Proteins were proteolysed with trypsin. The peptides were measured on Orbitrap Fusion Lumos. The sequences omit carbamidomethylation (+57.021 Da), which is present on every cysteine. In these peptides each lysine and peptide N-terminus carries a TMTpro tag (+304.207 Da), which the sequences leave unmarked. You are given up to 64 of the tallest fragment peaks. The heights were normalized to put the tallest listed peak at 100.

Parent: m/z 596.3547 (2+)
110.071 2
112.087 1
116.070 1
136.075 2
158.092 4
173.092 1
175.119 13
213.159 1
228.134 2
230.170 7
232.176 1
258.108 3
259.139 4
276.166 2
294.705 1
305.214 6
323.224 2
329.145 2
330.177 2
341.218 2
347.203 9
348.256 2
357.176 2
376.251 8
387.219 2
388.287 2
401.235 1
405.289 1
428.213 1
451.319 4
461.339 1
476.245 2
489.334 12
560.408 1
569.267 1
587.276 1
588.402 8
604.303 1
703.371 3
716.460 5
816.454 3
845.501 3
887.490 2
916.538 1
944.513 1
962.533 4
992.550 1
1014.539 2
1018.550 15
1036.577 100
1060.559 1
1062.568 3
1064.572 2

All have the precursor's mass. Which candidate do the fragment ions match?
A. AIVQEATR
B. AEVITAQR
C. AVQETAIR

AIVQEATR, candidate A. Matched ions (b and y): 13 for A, 3 for B and 3 for C.

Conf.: confident, 99%
Fragment ions: 175.119 [y1], 489.334 [b2], 347.203 [y3], 588.402 [b3], 376.251 [b1], 305.214 [intact tag], 716.460 [b4], 259.139 [y2-NH3], 158.092 [y1-NH3], 703.371 [y6], 845.501 [b5], 816.454 [y7], 357.176 [int VQE], 348.256 [a1], 329.145 [int QEA], 330.177 [y3-NH3], 276.166 [y2], 341.218 [int IVQ], 476.245 [y4], 560.408 [a3], 112.087 [Imm-R-NH3], 428.213 [int VQEA], 604.303 [y5], 587.276 [y5-NH3], 916.538 [b6], 461.339 [a2]